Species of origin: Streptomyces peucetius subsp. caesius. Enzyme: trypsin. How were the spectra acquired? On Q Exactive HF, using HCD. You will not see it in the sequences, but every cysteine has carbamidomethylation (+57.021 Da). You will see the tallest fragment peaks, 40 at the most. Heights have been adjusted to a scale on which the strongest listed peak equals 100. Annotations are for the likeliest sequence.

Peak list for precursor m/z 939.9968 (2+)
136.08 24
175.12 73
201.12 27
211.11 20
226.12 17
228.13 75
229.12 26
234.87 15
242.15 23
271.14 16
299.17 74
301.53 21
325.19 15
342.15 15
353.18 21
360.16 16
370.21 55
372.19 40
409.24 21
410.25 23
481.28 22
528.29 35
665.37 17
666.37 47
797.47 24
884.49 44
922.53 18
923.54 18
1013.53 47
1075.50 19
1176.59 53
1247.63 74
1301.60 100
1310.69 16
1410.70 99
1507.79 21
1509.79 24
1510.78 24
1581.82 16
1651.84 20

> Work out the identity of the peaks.
ion	m/z
y(13)	1410.70
b(2)	228.13
y(12)	1247.63
b(3)	299.17
b(4)	370.21
y(11)	1176.59
y(10)	1013.53
y(9)	884.49
y(4)	372.19
y(5)	528.29
y(8)	797.47
y(14) isotope	1510.78
y(14)	1509.79
Imm-Y	136.08
VRPG internal	410.25
AAV internal	242.15
b(4)-NH3	353.18
b(14)	1507.79
y(16)	1651.84
b(2)-NH3	211.11
PGA internal	226.12
QAA internal	271.14

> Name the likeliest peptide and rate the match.
VQAAVYAYESGLVRPGAQ
Posterior probability: 90%